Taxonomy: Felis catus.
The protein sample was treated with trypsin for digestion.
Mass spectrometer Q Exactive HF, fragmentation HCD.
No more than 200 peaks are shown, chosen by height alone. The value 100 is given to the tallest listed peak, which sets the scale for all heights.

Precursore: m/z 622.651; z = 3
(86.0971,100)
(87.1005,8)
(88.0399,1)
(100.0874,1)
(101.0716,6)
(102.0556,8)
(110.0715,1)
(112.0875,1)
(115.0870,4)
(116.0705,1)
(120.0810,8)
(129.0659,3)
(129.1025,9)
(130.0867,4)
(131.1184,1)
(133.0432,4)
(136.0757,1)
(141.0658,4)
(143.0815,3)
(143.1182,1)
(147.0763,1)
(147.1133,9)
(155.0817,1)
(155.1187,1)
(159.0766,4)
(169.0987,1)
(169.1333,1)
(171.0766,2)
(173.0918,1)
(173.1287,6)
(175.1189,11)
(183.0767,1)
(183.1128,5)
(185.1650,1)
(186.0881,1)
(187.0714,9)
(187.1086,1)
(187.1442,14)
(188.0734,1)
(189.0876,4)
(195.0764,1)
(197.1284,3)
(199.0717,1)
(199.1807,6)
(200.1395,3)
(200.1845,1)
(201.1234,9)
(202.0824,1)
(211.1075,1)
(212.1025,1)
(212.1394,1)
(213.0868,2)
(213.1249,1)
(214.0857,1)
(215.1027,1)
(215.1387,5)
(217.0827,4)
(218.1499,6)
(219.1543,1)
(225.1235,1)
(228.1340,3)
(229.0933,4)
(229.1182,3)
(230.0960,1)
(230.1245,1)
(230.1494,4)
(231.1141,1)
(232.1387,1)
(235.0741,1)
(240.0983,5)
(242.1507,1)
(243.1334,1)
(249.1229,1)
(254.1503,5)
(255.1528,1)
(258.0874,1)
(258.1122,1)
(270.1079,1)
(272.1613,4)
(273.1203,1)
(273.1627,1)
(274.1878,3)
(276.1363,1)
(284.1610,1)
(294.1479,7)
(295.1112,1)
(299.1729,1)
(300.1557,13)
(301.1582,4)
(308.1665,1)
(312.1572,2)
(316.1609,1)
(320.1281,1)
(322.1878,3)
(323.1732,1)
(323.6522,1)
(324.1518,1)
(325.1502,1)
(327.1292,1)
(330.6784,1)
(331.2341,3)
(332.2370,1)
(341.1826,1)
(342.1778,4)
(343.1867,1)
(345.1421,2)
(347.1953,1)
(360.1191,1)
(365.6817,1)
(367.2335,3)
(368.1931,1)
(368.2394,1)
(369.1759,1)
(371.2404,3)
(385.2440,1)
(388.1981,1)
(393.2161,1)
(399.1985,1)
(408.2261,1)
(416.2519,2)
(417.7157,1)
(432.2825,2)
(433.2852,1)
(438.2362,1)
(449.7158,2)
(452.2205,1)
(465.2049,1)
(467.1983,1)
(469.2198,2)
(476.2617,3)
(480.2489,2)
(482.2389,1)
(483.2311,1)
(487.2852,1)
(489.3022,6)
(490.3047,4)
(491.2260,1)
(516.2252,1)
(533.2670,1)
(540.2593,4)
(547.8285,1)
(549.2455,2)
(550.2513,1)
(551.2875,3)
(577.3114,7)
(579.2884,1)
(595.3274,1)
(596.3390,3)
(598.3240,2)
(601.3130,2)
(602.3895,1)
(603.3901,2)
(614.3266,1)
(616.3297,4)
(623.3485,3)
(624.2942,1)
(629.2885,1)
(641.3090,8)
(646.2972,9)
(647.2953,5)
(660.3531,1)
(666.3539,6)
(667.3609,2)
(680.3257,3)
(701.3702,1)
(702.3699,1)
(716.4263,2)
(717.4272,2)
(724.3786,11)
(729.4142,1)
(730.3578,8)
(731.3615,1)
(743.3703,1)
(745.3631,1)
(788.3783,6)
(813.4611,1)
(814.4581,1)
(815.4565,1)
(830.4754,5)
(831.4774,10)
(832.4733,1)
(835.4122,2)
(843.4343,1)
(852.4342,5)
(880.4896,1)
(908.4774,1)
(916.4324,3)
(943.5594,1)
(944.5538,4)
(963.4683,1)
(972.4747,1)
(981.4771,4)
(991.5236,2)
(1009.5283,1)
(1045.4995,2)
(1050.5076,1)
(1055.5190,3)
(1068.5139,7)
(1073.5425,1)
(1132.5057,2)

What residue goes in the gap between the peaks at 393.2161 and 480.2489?
The gap comes to 87.0328. The residue that fits is serine (S), residue mass 87.0320.

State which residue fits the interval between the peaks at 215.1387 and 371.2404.
gap=156.1017; residue=arginine (R); residue mass=156.1011

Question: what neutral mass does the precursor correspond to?
The value is 1864.931 Da, the product of (m/z − 1.00728) and 3.

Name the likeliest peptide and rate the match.
TIRPM(ox)DIETIEASVM(ox)K
Estimated probability: 99%

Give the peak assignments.
imm. L/I (86.0971), imm. L/I iso1 (87.1005), imm. D (88.0399), imm. E (102.0556), imm. R-NH3 (112.0875), y1-H2O (129.1025), y1-NH3 (130.0867), y1 (147.1133), a2 (187.1442), b2-H2O (197.1284), b2 (215.1387), y2-CH4SO (230.1494), y2-H2O (276.1363), y2 (294.1479), b5++ (308.1665), b6++ (365.6817), b3 (371.2404), y7-H2O++ (388.1981), y3 (393.2161), y4-CH4SO (416.2519), y4 (480.2489), y5-CH4SO (487.2852), int(RPM(ox)D) (516.2252), y5-H2O (533.2670), y5 (551.2875), precursor-CH4SO+++ (601.3130), y6-CH4SO (616.3297), b6-CH4SO (666.3539), b6-CH4SO iso1 (667.3609), y6 (680.3257), y7-CH4SO (729.4142), b6 (730.3578), b6 iso1 (731.3615), b7 (843.4343), b8 (972.4747), b9-CH4SO (1009.5283), b9-H2O (1055.5190), b9 (1073.5425)
Likely co-fragmented peptide: ADLINNLGTIAK [z=2] - b2 (187.0714), y2 (218.1499), b3 (300.1557), y3 (331.2341), y4 (432.2825), y5 (489.3022), y6 (602.3895), y7 (716.4263), y8 (830.4754), y9 (943.5594)